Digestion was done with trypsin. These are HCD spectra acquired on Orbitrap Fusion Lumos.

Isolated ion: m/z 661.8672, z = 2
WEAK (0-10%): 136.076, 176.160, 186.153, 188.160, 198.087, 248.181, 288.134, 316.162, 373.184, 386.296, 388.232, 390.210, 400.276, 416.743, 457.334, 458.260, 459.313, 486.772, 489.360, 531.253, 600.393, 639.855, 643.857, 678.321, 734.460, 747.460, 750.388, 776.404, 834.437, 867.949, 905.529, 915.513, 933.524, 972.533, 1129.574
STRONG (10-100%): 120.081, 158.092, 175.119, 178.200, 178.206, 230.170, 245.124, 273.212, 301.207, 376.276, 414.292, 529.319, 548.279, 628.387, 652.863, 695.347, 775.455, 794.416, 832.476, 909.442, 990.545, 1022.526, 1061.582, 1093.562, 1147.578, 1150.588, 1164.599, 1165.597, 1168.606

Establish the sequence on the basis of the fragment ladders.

For precursor m/z 661.8672 and charge 2+: neutral mass 1321.720 Da.

Reading from the C-terminal end, the y series starts at water plus a proton (19.018):
y1 175.119: +156.101 = R
y? 390.210: +215.091 = possibly N + T, or Q + S (order not shown)
y? 548.279: +158.069 = possibly A + S, or G + T (order not shown)
y? 695.347: +147.068 = F
y? 794.416: +99.069 = V
y? 909.442: +115.026 = D
y? 1022.526: +113.084 = L/I
From the last y ion to the intact peptide (MH+): 300.20 = A with the terminal +229.16

b ladder (N-terminus first), start = proton (1.007):
b1 301.207: +300.200 = A with the terminal +229.16
b2 414.292: +113.085 = L/I
b3 529.319: +115.027 = D
b4 628.387: +99.068 = V
b5 775.455: +147.068 = F
b6 832.476: +57.021 = G
b7 933.524: +101.048 = T
b8 990.545: +57.021 = G
b9 1061.582: +71.037 = A
Last b ion to MH+ minus water: 243.13 = possibly R + S (order not shown)

b 1061.582 plus y 175.119 differs from the neutral mass plus two protons by 87.03 = S

Result: (+229.16)-ALDVFGTGASR, 1321.719 Da (calculated). The ladders do not distinguish L from I.

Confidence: confident
Fragment annotation: {"y1 +R": 175.119, "y4 +GAS": 390.210, "y6 +GT": 548.279, "y7 +F": 695.347, "y8 +V": 794.416, "y9 +D": 909.442, "y10 +L": 1022.526, "b1 +(+229.16)-A": 301.207, "b2 +L": 414.292, "b3 +D": 529.319, "b4 +V": 628.387, "b5 +F": 775.455, "b6 +G": 832.476, "b7 +T": 933.524, "b8 +G": 990.545, "b9 +A": 1061.582, "y1-17": 158.092, "y2-17": 245.124, "y3-17": 316.162, "y4-17": 373.184, "y6-17": 531.253, "y7-17": 678.321, "y8-18": 776.404, "b7-18": 915.513, "b8-18": 972.533, "a1": 273.212, "a2": 386.296, "a4": 600.393, "a5": 747.460, "a7": 905.529, "prec-18(2+)": 652.863, "imm. F": 120.081, "cleaved tag": 230.170}